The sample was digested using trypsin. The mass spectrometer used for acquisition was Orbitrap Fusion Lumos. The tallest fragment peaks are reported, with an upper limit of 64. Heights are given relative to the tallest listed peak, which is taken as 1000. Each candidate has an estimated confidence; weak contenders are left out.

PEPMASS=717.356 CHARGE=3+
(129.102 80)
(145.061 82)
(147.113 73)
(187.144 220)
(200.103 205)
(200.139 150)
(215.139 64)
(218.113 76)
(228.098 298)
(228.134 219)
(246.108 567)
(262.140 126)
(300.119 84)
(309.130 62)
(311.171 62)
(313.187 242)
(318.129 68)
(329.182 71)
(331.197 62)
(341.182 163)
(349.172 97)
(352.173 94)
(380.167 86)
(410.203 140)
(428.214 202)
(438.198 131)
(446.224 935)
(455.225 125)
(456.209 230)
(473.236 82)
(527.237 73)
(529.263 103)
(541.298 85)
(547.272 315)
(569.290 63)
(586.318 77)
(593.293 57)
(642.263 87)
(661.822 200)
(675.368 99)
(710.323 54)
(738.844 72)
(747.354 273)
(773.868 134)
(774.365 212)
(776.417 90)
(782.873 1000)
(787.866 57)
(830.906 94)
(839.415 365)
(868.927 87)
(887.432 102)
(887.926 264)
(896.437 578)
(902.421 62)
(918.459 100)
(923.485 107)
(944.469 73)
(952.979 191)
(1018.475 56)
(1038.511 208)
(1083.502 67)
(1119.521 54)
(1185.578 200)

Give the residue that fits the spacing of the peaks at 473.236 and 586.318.
For a gap of 113.082, the match is leucine or isoleucine (L/I), with residue mass 113.084.

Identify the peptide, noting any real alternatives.
SGTLNIAGNHFDFTKTPSDK 99%

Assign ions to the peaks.
129.10 -> y1-H2O, 145.06 -> b2, 147.11 -> y1, 187.14 -> int(TL-CO), 200.14 -> int(LN-CO), 215.14 -> int(TL), 218.11 -> a3, 228.10 -> b3-H2O, 228.13 -> int(LN), 246.11 -> b3, 262.14 -> y2, 300.12 -> int(PSD), 309.13 -> int(GNH), 313.19 -> int(TKT-H2O), 329.18 -> y6-H2O^2+, 331.20 -> int(TKT), 341.18 -> b4-H2O, 349.17 -> y3, 380.17 -> int(AGNH), 428.21 -> y4-H2O, 446.22 -> y4, 455.23 -> b5-H2O, 456.21 -> b5-NH3, 473.24 -> b5, 529.26 -> y5-H2O, 547.27 -> y5, 569.29 -> b6-NH3, 586.32 -> b6, 593.29 -> y10^2+, 661.82 -> y11^2+, 675.37 -> y6, 738.84 -> y13-NH3^2+, 747.35 -> y13^2+, 773.87 -> y14-H2O^2+, 774.37 -> y14-NH3^2+, 776.42 -> y7, 782.87 -> y14^2+, 830.91 -> y15-NH3^2+, 839.42 -> y15^2+, 887.43 -> y16-H2O^2+, 887.93 -> y16-NH3^2+, 896.44 -> y16^2+, 923.49 -> y8, 944.47 -> y17-NH3^2+, 952.98 -> y17^2+, 1038.51 -> y9, 1185.58 -> y10

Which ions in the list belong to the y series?
y1, y2, y3, y4, y5, y6, y7, y8, y9, y10, y11, y13, y14, y15, y16 and y17.

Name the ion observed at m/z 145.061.
m/z 145.061, ion b2, the first 2 residues (SG), charge 1+.